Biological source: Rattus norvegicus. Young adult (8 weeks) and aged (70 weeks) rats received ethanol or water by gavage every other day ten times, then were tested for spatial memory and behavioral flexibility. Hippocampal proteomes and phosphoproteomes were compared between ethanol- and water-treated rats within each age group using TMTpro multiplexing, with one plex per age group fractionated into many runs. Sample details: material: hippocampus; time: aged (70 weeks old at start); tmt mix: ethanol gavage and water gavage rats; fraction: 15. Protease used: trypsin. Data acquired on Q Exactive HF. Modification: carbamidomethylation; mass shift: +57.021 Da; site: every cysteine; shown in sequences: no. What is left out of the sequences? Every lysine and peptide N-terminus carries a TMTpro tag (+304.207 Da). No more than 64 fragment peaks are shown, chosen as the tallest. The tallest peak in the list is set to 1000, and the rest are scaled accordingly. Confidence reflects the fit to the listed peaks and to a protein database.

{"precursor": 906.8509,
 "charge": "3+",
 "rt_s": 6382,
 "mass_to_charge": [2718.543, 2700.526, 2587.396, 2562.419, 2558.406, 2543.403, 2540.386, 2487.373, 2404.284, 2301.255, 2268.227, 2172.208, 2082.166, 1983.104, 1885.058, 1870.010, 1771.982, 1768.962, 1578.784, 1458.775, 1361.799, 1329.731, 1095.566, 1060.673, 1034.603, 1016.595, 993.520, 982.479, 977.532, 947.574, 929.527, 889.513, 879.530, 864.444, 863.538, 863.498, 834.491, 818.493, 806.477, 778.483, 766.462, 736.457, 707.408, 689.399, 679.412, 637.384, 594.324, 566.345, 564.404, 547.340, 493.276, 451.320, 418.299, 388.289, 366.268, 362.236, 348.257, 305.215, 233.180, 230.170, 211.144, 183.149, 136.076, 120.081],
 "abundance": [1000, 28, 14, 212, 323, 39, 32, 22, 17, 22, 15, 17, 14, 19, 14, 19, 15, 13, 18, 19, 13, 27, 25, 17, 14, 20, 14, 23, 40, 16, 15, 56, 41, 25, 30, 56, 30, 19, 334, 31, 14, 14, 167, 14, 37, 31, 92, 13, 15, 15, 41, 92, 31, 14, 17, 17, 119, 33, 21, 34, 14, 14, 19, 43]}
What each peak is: intact tag at 305.215, b1 at 418.299, y1 at 451.320, b2 at 547.340, y3 at 637.384, y4 at 736.457, b5 at 834.491, b6 at 947.574, b7-18 at 1016.595, b7 at 1034.603, y11 at 1458.775, b14 at 1768.962, y14 at 1771.982, b15 at 1870.010, y15 at 1885.058, b16 at 1983.104, b17 at 2082.166, y18 at 2172.208, b19 at 2268.227, y19 at 2301.255, p at 2718.543
Candidate peptides:
1) LESTVLSILEAQASTLVGEK with a sodium ion in place of a proton (+21.982 Da) (unlocalised) [tentative]
Measured neutral mass: 2717.531 Da